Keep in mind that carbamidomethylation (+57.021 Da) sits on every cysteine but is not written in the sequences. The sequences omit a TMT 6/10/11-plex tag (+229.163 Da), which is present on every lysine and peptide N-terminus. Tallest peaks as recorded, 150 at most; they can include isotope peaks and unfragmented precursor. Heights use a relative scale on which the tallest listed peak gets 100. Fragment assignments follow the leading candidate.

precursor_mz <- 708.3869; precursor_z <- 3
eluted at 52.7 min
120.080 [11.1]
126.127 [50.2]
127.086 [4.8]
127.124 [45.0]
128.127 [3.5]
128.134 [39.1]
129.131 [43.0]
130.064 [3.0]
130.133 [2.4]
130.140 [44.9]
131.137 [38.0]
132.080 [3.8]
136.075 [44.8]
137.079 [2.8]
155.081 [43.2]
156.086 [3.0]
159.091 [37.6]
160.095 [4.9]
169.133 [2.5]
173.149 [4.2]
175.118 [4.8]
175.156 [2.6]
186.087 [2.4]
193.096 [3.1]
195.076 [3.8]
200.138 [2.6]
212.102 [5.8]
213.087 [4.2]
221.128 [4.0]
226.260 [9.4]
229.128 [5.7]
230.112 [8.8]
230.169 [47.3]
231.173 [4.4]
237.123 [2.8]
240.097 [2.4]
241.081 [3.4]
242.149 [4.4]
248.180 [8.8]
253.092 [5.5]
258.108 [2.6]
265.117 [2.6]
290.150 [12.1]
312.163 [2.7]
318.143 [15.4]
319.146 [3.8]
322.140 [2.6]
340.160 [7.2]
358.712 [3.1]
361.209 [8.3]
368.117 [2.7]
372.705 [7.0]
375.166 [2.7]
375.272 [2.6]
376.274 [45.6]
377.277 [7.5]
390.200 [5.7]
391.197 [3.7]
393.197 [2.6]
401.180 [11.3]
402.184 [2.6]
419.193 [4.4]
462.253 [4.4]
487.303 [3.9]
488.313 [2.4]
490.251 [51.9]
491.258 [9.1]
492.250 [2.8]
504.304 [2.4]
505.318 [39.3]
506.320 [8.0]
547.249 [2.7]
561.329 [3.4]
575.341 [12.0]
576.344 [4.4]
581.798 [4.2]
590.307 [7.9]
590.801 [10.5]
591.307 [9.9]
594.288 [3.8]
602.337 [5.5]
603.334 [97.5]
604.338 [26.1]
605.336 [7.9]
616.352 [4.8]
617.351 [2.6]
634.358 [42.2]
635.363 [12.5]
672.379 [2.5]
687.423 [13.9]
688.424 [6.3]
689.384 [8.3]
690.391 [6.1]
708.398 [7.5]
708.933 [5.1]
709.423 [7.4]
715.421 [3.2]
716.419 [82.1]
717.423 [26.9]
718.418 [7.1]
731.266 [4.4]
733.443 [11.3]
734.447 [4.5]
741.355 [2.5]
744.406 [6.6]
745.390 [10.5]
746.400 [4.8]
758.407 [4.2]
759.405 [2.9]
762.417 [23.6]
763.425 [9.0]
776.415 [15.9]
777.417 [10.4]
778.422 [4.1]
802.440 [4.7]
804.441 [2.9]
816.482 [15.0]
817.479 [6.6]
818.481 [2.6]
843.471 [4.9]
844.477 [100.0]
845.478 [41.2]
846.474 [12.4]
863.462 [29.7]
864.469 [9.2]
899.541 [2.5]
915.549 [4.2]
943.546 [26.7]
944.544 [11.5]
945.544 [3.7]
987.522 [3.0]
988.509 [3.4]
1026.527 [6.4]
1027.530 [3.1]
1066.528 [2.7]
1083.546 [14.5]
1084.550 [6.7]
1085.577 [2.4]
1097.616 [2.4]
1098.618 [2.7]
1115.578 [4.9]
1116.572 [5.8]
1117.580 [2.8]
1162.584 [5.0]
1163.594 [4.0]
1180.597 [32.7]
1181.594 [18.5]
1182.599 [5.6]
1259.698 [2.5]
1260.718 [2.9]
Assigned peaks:
| m/z | ion |
|---|---|
| 376.274 | y1 |
| 505.318 | y2 |
| 634.358 | y3 |
| 762.417 | y4 |
| 863.462 | y5 |
| 1026.527 | y6 |
| 1083.546 | y7 |
| 1180.597 | y8 |
| 590.801 | y8++ |
| 361.209 | b1 |
| 490.251 | b2 |
| 603.334 | b3 |
| 716.419 | b4 |
| 844.477 | b5 |
| 943.546 | b6 |
| 1097.616 | b8 |
| 487.303 | y2-H2O |
| 616.352 | y3-H2O |
| 744.406 | y4-H2O |
| 745.390 | y4-NH3 |
| 372.705 | y4-H2O++ |
| 1066.528 | y7-NH3 |
| 1162.584 | y8-H2O |
| 581.798 | y8-H2O++ |
| 462.253 | a2 |
| 575.341 | a3 |
| 688.424 | a4 |
| 816.482 | a5 |
| 915.549 | a6 |
| 127.086 | internal PG-CO |
| 155.081 | internal PG |
| 212.102 | internal TQ-H2O |
| 230.112 | internal TQ |
| 237.123 | internal YT-CO |
| 240.097 | internal QE-H2O |
| 242.149 | internal IQ |
| 258.108 | internal QE |
| 265.117 | internal YT |
| 318.143 | internal PGY |
| 322.140 | internal GYT |
| 419.193 | internal PGYT |
| 547.249 | internal PGYTQ |
| 136.075 | immonium Y |
| 230.169 | tag ion |
| 126.127 | reporter ion |
| 127.124 | reporter ion |
| 128.127 | reporter ion |
| 128.134 | reporter ion |
| 129.131 | reporter ion |
| 130.133 | reporter ion |
| 130.140 | reporter ion |
| 131.137 | reporter ion |
| 137.079 | immonium Y isotope |
| 156.086 | internal PG isotope |
| 231.173 | tag ion isotope |
| 319.146 | internal PGY isotope |
| 377.277 | y1 isotope |
| 491.258 | b2 isotope |
| 506.320 | y2 isotope |
| 576.344 | a3 isotope |
| 591.307 | y8++ isotope |
| 604.338 | b3 isotope |
| 605.336 | b3 2nd isotope |
| 617.351 | y3-H2O isotope |
| 635.363 | y3 isotope |
| 717.423 | b4 isotope |
| 746.400 | y4-NH3 isotope |
| 763.425 | y4 isotope |
| 817.479 | a5 isotope |
| 818.481 | a5 2nd isotope |
| 845.478 | b5 isotope |
| 864.469 | y5 isotope |
| 944.544 | b6 isotope |
| 945.544 | b6 2nd isotope |
| 1027.530 | y6 isotope |
| 1084.550 | y7 isotope |
| 1098.618 | b8 isotope |
| 1163.594 | y8-H2O isotope |
| 1181.594 | y8 isotope |
| 1182.599 | y8 2nd isotope |
First choice: MEIIQVPGYTQEEK
Est. probability: 99%
Alternative assignments: none in contention
PTMs: only the fixed ones
Molecular formula: C89[13C]8H157N19[15N]2O29S
Calculated monoisotopic mass: 2122.1386 Da
Matched intensity: 78%
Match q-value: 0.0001
Protein's organism: Homo sapiens

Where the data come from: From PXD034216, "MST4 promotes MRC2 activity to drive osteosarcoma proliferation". Origin (species): Homo sapiens. Conditions of this sample: strain: SaOS-2; material: osteosarcoma cells; tmt mix: MST4 overexpression and empty vector control, three replicates each. The proteins underwent trypsin digestion. Spectra from Orbitrap Fusion, fragmentation method HCD.